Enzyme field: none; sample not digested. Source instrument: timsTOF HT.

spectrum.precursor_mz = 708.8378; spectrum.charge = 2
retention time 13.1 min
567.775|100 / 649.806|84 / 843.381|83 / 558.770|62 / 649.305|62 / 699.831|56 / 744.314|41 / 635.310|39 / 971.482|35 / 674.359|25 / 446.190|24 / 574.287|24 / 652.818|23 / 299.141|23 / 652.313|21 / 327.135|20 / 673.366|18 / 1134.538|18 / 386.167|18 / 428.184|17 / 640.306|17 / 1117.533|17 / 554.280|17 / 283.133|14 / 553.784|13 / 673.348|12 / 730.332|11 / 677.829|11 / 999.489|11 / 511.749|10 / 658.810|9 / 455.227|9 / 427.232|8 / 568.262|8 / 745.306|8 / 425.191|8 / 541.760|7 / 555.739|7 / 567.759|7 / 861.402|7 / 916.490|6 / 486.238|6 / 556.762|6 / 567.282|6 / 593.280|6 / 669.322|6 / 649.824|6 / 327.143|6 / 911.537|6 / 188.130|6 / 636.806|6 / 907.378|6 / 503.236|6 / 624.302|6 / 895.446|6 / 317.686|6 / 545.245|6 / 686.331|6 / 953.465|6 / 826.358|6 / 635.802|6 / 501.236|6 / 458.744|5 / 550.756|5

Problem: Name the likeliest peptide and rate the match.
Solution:
  [+42.0106]-AGQSDKDVKYYT	0.99

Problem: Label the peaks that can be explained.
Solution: 283.133 -> y2 +YT, 446.190 -> y3 +Y, 574.287 -> y4 +K, 673.348 -> y5 +V, 916.490 -> y7 +KD, 458.744 -> y7^2, 652.313 -> y11^2, 299.141 -> b3 +[+42.0106]-AGQ, 386.167 -> b4 +S, 744.314 -> b7 +DKD, 843.381 -> b8 +V, 971.482 -> b9 +K, 486.238 -> b9^2, 1134.538 -> b10 +Y, 567.775 -> b10^2, 649.305 -> b11^2 +Y, 428.184 -> y3-H2O, 550.756 -> y9-H2O^2, 826.358 -> b8-NH3, 953.465 -> b9-H2O, 1117.533 -> b10-NH3, 558.770 -> b10-H2O^2, 640.306 -> b11-H2O^2, 699.831 -> p-H2O^2, 327.135 -> int YY, 455.227 -> int KYY, 649.806 -> b11^2 isotope, 652.818 -> y11^2 isotope

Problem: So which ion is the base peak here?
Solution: m/z 567.775 is assigned as b10^2, that is, the first 10 residues (AGQSDKDVKY), charge 2+.

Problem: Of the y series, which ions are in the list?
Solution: y2, y3, y4, y5, y7 and y11.

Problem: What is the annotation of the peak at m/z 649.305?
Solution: The peak at m/z 649.305 is b11^2: the first 11 residues (AGQSDKDVKYY), charge 2+.

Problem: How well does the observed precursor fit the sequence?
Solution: The theoretical m/z is 708.8357, which gives an error of +2.9 ppm.